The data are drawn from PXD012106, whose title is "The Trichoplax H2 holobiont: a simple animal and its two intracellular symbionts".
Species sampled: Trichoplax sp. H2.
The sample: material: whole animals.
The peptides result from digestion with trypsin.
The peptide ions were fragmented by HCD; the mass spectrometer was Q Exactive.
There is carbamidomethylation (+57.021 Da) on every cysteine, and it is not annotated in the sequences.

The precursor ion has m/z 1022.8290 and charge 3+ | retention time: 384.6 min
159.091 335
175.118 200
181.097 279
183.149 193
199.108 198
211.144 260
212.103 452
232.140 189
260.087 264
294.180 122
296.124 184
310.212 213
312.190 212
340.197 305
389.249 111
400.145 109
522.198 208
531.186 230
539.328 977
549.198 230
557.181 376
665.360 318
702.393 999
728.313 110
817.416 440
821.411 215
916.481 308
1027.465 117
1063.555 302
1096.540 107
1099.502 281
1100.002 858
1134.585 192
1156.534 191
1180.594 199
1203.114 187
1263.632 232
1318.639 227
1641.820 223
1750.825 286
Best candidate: SGDASMITLTPNKPMCVEAFVDYPPLGR
Probability correct: 0.90
Modifications: only the fixed ones
Elemental formula: C134H212N34O42S3
Precursor mass error: -0.3 ppm
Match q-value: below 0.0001
Measured neutral mass: 3065.465 Da
Matched peaks: 175.118: y1; 181.097: int. TP-H2O; 183.149: int. PL-CO; 199.108: int. TP; 211.144: int. PL; 212.103: int. PN; 232.140: y2; 260.087: b3; 294.180: int. LTP-H2O; 312.190: int. LTP; 340.197: int. PNK; 400.145: b5-H2O; 531.186: b6-H2O; 539.328: y5; 549.198: b6; 702.393: y6; 817.416: y7; 916.481: y8; 1063.555: y9; 1134.585: y10; 1203.114: y21++; 1263.632: y11; 1750.825: y15